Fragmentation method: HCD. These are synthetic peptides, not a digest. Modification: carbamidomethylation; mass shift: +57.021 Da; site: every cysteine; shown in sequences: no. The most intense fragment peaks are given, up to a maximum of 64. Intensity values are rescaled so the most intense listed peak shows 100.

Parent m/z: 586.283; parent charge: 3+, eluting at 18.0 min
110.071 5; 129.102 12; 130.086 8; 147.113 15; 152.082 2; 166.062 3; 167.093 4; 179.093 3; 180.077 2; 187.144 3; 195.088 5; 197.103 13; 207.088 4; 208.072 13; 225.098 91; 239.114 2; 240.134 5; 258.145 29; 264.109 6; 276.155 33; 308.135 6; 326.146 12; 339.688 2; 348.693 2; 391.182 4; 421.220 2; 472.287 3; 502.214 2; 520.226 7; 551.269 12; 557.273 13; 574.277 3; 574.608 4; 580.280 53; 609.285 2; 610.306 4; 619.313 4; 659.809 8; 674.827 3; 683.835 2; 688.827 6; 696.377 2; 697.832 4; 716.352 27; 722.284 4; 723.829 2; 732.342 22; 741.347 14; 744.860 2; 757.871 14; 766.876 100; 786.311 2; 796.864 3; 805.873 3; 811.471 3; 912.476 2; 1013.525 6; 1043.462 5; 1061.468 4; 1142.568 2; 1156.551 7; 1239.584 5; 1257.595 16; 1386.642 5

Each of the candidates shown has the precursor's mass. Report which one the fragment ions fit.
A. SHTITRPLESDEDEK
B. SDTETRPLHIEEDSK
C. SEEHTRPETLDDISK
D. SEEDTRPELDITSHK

Pick A, SHTITRPLESDEDEK.

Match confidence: near certain
Marked peaks:
- y1+, 147.11
- y2+, 276.16
- y3+, 391.18
- y4+, 520.23
- y6+, 722.28
- y9+, 1061.47
- y10++, 609.29
- y11++, 659.81
- y12++, 716.35
- y13++, 766.88
- y14+++, 557.27
- b2+, 225.10
- b3+, 326.15
- b6+, 696.38
- b6++, 348.69
- b11++, 619.31
- b12++, 683.84
- b13++, 741.35
- b14++, 805.87
- y1-H2O+, 129.10
- y1-NH3+, 130.09
- y2-H2O+, 258.15
- y4-H2O+, 502.21
- y9-H2O+, 1043.46
- y13-H2O++, 757.87
- b2-H2O+, 207.09
- b3-H2O+, 308.14
- b4-H2O+, 421.22
- b6-H2O++, 339.69
- b11-H2O++, 610.31
- b12-H2O++, 674.83
- b13-H2O++, 732.34
- b14-H2O++, 796.86
- a2+, 197.10
- prec-H2O+++, 580.28
- int HT, 239.11
- int TITR, 472.29
- imm. H, 110.07